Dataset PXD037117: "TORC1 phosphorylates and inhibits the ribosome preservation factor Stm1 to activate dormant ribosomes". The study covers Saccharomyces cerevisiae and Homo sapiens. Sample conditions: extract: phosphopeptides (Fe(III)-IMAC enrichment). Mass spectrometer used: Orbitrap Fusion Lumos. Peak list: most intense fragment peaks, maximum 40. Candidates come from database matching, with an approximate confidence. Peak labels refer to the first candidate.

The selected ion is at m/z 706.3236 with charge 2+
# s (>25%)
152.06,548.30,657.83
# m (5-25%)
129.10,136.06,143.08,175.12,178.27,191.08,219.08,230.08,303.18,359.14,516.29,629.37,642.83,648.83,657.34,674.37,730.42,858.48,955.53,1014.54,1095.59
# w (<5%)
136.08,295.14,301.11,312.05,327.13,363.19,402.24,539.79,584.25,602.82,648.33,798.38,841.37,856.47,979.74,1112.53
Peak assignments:
175.12	y1
303.18	y2
402.24	y3
516.29	y4
629.37	y5
730.42	y6
858.48	y7
955.53	y8
219.08	b2
1095.59	y10-H3PO4
548.30	y10-H3PO4++
359.14	b4-H3PO4
584.25	b6-H3PO4
798.38	b8-H3PO4
191.08	a2
657.34	precursor-H3PO4++
Peptide: SMAS(ph)PQTINVQR
Match confidence: 0.99
Modified residues: phosphorylation on S4
Chemical formula: C54H95N18O22PS
Precursor mass error: -0.0 ppm
Share of listed intensity explained: 38%
Backbone bonds with an ion: 9 of 11
Order taken from the database: S1-M2, A3-S4